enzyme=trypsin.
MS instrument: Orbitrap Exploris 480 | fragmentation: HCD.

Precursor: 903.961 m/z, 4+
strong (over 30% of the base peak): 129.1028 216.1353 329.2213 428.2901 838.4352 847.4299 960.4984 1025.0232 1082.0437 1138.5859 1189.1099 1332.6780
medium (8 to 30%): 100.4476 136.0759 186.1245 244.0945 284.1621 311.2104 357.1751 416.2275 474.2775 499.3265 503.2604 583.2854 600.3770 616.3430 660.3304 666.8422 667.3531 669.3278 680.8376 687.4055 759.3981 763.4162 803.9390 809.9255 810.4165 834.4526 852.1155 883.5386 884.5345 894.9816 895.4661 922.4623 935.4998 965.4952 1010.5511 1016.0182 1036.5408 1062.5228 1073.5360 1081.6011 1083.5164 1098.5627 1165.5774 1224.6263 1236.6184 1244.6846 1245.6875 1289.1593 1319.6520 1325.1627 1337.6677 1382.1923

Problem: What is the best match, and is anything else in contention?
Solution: SKIVATSYDAEATLNELMGTGKPHYTAFISGPSR
Assignment confidence: 99%

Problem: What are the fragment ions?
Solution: 838.4352 = y(16)²⁺, 1082.0437 = y(20)²⁺, 960.4984 = y(18)²⁺, 1332.6780 = y(12), 216.1353 = b(2), 847.4299 = b(16)²⁺, 1138.5859 = y(21)²⁺, 1025.0232 = y(19)²⁺, 428.2901 = b(4), 329.2213 = b(3), 1189.1099 = y(22)²⁺, 1224.6263 = y(23)²⁺, 503.2604 = y(5), 666.8422 = y(12)²⁺, 935.4998 = y(9), 499.3265 = b(5), 759.3981 = y(14)²⁺, 1236.6184 = b(12), 1165.5774 = b(11), 660.3304 = b(13)-H2O²⁺, 1073.5360 = y(20)-NH3²⁺, 763.4162 = y(7), 616.3430 = y(6), 1098.5627 = y(10), 1289.1593 = y(24)²⁺, 965.4952 = b(9), 136.0759 = imm Y, 1337.6677 = b(13), 834.4526 = y(8), 600.3770 = b(6), 311.2104 = b(3)-H2O, 1062.5228 = y(30)³⁺, 687.4055 = b(7), 1036.5408 = b(10), 809.9255 = y(15)²⁺, 1382.1923 = y(26)²⁺, 1319.6520 = b(13)-H2O, 244.0945 = internal NE, 416.2275 = y(4), 186.1245 = internal GK, 1016.0182 = y(19)-H2O²⁺

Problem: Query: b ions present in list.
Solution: b2, b3, b4, b5, b6, b7, b9, b10, b11, b12, b13 and b16.

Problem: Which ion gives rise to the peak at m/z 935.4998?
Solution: The annotation at m/z 935.4998 is y(9), which stands for the last 9 residues (TAFISGPSR), charge 1+.